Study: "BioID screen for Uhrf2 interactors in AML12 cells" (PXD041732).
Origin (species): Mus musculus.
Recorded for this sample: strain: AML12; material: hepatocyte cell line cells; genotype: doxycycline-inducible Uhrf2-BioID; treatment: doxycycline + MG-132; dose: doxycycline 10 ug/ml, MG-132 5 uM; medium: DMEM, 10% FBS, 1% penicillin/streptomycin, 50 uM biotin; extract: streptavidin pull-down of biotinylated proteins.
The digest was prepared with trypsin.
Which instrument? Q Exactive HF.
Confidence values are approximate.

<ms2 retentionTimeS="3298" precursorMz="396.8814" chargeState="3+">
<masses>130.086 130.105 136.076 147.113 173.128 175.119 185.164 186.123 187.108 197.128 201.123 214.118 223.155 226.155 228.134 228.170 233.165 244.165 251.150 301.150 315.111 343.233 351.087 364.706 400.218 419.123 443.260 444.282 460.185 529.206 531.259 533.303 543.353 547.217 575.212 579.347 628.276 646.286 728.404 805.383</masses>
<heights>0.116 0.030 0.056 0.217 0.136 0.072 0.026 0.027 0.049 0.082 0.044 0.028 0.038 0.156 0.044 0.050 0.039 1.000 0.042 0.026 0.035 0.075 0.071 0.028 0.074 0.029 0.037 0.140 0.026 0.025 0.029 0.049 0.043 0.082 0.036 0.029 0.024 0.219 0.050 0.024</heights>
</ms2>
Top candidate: VKGDMDVTVPK (99%)
Calculated mass: 1187.6220 Da
Mass error: +0.3 ppm
Explained intensity: 73%
Bonds covered: 8 of 10
From protein: AHNAK nucleoprotein (Ahnak, E9Q616)
Assignments: 244.165 [y2] | 646.286 [b6] | 147.113 [y1] | 226.155 [y2-H2O] | 444.282 [y4] | 173.128 [internal-VT-CO] | 130.086 [y1-NH3] | 197.128 [internal-VP] | 343.233 [y3] | 400.218 [b4] | 228.170 [b2] | 201.123 [internal-VT] | 543.353 [y5] | 531.259 [b5] | 419.123 [internal-GDMD] | 186.123 [internal-KG] | 301.150 [internal-KGD] | 628.276 [b6-H2O]